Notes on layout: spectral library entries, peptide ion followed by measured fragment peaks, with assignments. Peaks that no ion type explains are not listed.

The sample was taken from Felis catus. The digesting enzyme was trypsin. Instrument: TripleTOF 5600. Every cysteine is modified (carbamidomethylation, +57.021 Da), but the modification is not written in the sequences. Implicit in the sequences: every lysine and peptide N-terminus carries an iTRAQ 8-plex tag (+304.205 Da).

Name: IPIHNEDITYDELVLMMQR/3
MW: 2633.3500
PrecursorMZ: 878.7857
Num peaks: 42
110.07 42 imm H
136.08 14 imm Y
158.09 4 y1-NH3
175.12 19 y1
213.16 4 internal LV
245.08 4 internal ED
251.15 4 internal IH
286.15 7 y2-NH3
305.21 19 tag ion
342.20 4 internal ELV
358.16 7 internal EDI
380.14 4 internal TYD
383.25 9 b4^2
390.30 15 a1
408.14 5 internal YDE
417.19 6 y3-NH3
418.29 100 b1
434.22 9 y3
462.24 4 internal PIHN
496.18 15 internal HNED
509.18 3 internal TYDE
515.36 8 b2
521.22 4 internal YDEL
562.31 21 b7^2
565.25 19 y4
600.44 4 a3
618.84 4 b8^2
628.42 44 b3
678.34 26 y5
777.41 15 y6
808.40 5 b11^2
872.92 4 b12^2
873.45 4 y7-NH3
890.49 4 y7
1002.52 4 y8-NH3
1008.57 8 b6
1019.54 12 y8
1106.57 8 b7-NH3
1123.58 10 b7
1134.55 17 y9
1297.62 15 y10
1398.69 5 y11
Match confidence: 99%

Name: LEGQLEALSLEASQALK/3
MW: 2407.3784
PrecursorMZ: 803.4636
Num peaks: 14
102.06 13 imm E
305.21 39 tag ion
418.30 32 b1
451.32 73 y1
547.34 33 b2
564.40 49 y2
635.43 31 y3
732.42 68 b4
845.51 100 b5
850.52 21 y5
974.54 37 b6
1045.59 41 b7
1158.67 19 b8
1227.70 21 b9-H2O
Match confidence: 99%